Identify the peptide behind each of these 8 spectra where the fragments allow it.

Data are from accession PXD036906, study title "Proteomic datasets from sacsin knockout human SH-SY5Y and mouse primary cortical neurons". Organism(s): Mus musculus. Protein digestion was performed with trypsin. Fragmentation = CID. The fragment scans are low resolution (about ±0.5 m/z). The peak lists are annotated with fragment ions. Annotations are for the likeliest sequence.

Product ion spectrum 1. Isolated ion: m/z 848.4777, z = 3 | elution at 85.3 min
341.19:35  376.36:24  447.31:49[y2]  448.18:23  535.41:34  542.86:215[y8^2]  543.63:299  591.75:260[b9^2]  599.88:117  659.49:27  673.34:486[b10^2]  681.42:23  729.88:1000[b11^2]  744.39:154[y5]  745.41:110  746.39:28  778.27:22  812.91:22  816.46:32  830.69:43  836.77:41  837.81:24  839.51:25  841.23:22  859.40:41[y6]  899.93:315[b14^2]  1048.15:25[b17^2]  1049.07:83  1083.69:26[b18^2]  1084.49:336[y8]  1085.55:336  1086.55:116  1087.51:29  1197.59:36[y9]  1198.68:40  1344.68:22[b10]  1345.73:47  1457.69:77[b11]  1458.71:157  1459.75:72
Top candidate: [TMT6plex]-HAQISTSNLYLPQDPTVAK[TMT6plex] as its M+2 isotope (0.60); alternatively [TMT6plex]-HAQISTSN[Deamidated]LYLPQDPTVAK[TMT6plex] as its M+1 isotope (0.25); alternatively [TMT6plex]-HAQ[Deamidated]ISTSNLYLPQDPTVAK[TMT6plex] as its M+1 isotope (0.15)
The 1 Da shift has two readings: isotope or deamidation.

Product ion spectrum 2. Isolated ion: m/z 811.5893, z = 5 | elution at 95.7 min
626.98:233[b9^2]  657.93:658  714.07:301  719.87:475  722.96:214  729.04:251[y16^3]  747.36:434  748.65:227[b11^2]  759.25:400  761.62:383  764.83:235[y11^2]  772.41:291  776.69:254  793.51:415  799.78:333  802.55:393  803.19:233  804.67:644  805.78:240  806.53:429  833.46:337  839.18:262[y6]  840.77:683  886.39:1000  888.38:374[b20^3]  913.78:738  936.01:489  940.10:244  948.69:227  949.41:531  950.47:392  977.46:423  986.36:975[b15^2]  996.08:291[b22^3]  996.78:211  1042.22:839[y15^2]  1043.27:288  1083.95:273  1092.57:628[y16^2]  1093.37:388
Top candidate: [TMT6plex]-SLVLQRPQTWGDC[Carbamidomethyl]VTWAC[Carbamidomethyl]HHWHTQYC[Carbamidomethyl]NNIR as its M+1 isotope (0.95)
Residues whose order the peaks leave open: S1-T9, W10-G11, D12-V14, W16-H19, W21-H22, T23-Q24, Y25-R30

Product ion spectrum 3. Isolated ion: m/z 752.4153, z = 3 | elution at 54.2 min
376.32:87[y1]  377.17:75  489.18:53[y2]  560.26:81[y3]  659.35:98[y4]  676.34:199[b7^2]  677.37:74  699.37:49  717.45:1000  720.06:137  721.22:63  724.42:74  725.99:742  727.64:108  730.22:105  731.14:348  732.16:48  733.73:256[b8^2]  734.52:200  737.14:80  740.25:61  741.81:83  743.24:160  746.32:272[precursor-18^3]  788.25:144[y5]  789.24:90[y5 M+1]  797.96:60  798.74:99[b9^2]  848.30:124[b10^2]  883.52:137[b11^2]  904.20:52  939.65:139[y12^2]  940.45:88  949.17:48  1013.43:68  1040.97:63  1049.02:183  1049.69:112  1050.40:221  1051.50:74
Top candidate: [TMT6plex]-FMNEQK[TMT6plex]DDEVAIK[TMT6plex] as its M+1 isotope (0.95)
Residues whose order the peaks leave open: M2-D7

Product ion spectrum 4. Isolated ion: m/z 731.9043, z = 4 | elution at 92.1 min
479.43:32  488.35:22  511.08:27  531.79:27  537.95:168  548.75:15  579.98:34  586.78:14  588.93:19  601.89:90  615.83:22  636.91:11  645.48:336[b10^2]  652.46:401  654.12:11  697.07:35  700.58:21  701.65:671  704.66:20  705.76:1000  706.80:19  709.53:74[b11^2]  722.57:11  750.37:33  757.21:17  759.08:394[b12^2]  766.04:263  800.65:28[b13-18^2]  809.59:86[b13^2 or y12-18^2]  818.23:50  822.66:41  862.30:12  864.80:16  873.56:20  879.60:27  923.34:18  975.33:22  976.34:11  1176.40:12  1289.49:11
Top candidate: [TMT6plex]-LLDFGSLSNLQVTQPTVGM[Carbamidomethyl]NFK[TMT6plex] (0.35)

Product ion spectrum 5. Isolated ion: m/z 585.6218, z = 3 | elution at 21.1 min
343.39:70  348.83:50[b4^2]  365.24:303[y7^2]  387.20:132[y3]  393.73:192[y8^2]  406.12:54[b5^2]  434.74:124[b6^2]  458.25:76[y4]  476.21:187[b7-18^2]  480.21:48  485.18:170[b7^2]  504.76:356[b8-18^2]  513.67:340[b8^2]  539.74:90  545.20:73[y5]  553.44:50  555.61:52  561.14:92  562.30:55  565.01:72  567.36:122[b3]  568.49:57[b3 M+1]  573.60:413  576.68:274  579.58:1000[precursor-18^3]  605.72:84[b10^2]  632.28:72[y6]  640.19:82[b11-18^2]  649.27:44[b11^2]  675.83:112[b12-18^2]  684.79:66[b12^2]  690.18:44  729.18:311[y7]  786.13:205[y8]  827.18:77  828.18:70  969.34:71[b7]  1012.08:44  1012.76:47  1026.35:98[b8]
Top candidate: [TMT6plex]-HTVEN[Deamidated]GTGPSSAPDR (0.95)
Precursor error: +0.1 ppm
Residues whose order the peaks leave open: H1-V3, P13-R15

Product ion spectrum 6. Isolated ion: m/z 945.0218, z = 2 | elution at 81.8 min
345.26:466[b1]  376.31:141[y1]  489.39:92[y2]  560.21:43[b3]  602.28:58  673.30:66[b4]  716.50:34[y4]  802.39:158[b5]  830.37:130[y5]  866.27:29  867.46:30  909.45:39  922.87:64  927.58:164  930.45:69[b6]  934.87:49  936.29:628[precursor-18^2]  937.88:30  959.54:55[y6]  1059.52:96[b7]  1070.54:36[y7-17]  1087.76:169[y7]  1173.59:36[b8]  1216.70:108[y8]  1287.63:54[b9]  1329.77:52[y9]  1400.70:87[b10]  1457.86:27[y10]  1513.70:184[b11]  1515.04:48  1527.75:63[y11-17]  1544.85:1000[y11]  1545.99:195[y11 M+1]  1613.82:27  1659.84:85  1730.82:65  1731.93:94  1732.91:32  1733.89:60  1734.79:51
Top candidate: [TMT6plex]-N[Deamidated]SQLEQENNLLK[TMT6plex] (0.98)
Precursor error: -0.9 ppm
Residues whose order the peaks leave open: none

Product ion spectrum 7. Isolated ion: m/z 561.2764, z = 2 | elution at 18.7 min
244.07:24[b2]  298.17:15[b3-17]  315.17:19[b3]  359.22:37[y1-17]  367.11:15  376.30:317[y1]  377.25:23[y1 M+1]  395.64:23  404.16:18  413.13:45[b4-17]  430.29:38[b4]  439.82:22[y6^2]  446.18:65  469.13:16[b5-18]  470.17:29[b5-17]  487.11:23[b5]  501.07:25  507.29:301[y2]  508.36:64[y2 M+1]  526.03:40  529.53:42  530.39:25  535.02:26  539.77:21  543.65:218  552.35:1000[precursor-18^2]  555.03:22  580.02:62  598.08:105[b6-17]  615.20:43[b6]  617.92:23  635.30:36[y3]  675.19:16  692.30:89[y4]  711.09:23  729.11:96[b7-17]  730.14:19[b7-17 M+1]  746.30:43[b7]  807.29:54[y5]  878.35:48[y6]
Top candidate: QDADGQMK[TMT6plex] (0.99)
Precursor error: -0.3 ppm
Residues whose order the peaks leave open: Q1-D2

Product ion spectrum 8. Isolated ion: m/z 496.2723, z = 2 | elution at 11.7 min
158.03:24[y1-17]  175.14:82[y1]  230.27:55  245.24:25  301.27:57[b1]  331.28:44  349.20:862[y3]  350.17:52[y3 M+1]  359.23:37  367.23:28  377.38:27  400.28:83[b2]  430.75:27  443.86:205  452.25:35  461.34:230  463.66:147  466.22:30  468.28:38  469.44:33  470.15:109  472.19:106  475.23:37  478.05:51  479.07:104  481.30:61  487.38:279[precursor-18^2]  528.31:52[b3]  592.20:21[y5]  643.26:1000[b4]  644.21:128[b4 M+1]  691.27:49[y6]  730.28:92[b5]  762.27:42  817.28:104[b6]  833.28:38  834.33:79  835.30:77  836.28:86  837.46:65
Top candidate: [TMT6plex]-AVQN[Deamidated]SSR (0.99)
Precursor error: +0.3 ppm
Residues whose order the peaks leave open: none